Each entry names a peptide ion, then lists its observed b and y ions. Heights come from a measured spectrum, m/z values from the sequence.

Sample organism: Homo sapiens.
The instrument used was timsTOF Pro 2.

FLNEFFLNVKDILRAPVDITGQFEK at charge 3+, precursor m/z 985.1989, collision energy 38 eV
1) 375.203; 44 "b3"
2) 423.224; 63 "y3"
3) 504.245; 87 "b4"
4) 709.352; 50 "y6"
5) 822.436; 36 "y7"
6) 911.007; 100 "b15++"
7) 915.510; 76 "y16++"
8) 1022.065; 44 "y18++"
9) 1066.581; 83 "b18++"
10) 1078.607; 76 "y19++"
11) 1124.578; 15 "b9"
12) 1152.141; 64 "y20++"
13) 1173.646; 68 "b20++"
14) 1347.219; 60 "y23++"
15) 1367.699; 35 "b11"

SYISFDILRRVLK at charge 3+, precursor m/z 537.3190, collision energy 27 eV
1) 449.321; 39 "y7++"
2) 451.219; 45 "b4"
3) 506.835; 33 "y8++"
4) 548.295; 18 "b9++"
5) 580.369; 32 "y9++"
6) 623.885; 100 "y10++"
7) 680.427; 48 "y11++"
8) 761.959; 35 "y12++"

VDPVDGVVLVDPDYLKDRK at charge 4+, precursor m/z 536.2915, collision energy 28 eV
1) 517.785; 68 "y8++"
2) 575.299; 69 "y9++"
3) 583.272; 21 "b6"
4) 624.833; 52 "y10++"
5) 659.420; 31 "y5"
6) 681.375; 47 "y11++"
7) 682.341; 20 "b7"
8) 730.909; 100 "y12++"
9) 781.409; 40 "b8"
10) 1034.563; 27 "y8"

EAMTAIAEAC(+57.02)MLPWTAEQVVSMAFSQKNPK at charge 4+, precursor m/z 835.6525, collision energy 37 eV
1) 332.127; 36 "b3"
2) 358.208; 40 "y3"
3) 433.175; 25 "b4"
4) 460.253; 35 "y8++"
5) 504.212; 83 "b5"
6) 614.362; 11 "y5"
7) 617.296; 42 "b6"
8) 618.824; 32 "y11++"
9) 688.333; 4 "b7"
10) 701.394; 40 "y6"
11) 732.387; 56 "y13++"
12) 796.909; 68 "y14++"
13) 817.376; 24 "b8"
14) 832.427; 42 "y15++"
15) 848.462; 70 "y7"
16) 882.951; 35 "y16++"
17) 888.413; 43 "b9"
18) 919.500; 22 "y8"
19) 975.991; 48 "y17++"
20) 1024.517; 100 "y18++"
21) 1048.444; 48 "b10"
22) 1081.059; 54 "y19++"
23) 1137.572; 18 "y10"
24) 1146.579; 4 "y20++"
25) 1179.484; 29 "b11"
26) 1236.641; 29 "y11"
27) 1262.113; 50 "y22++"
28) 1335.709; 25 "y12"
29) 1592.810; 28 "y14"
30) 1676.748; 16 "b15"

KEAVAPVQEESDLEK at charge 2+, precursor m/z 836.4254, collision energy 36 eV
1) 428.250; 60 "b4"
2) 499.287; 34 "b5"
3) 720.341; 90 "y6"
4) 823.467; 100 "b8"
5) 977.442; 66 "y8"
6) 1081.552; 83 "b10"
7) 1173.563; 59 "y10"
8) 1244.600; 49 "y11"
9) 1283.611; 50 "b12"
10) 1343.669; 23 "y12"

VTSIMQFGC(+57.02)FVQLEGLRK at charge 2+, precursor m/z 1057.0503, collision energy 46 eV
1) 473.319; 55 "y4"
2) 660.339; 69 "b6"
3) 807.407; 28 "b7"
4) 843.505; 75 "y7"
5) 1171.527; 100 "b10"
6) 1249.672; 58 "y10"
7) 1306.694; 58 "y11"
8) 1453.762; 16 "y12"
9) 1640.781; 55 "b14"

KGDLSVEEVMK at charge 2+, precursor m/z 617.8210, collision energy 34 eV
1) 278.153; 44 "y2"
2) 377.222; 60 "y3"
3) 729.378; 51 "b7"
4) 821.407; 100 "y7"
5) 858.420; 57 "b8"
6) 934.491; 56 "y8"
7) 957.489; 74 "b9"
8) 1049.518; 16 "y9"
9) 1088.529; 47 "b10"
10) 1106.540; 53 "y10"

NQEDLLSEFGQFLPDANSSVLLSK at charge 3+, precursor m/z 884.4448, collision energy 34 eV
1) 347.229; 37 "y3"
2) 372.151; 47 "b3"
3) 460.313; 33 "y4"
4) 487.178; 47 "b4"
5) 565.806; 90 "y11++"
6) 600.262; 87 "b5"
7) 622.348; 37 "y12++"
8) 646.413; 50 "y6"
9) 695.882; 47 "y13++"
10) 713.346; 56 "b6"
11) 733.445; 33 "y7"
12) 788.422; 31 "y15++"
13) 800.378; 7 "b7"
14) 847.488; 35 "y8"
15) 861.957; 38 "y16++"
16) 918.525; 35 "y9"
17) 929.421; 35 "b8"
18) 969.994; 43 "y18++"
19) 1026.536; 70 "y19++"
20) 1033.552; 50 "y10"
21) 1076.490; 23 "b9"
22) 1130.605; 100 "y11"
23) 1133.511; 36 "b10"
24) 1243.689; 26 "y12"
25) 1261.570; 63 "b11"
26) 1408.638; 33 "b12"
27) 1521.722; 19 "b13"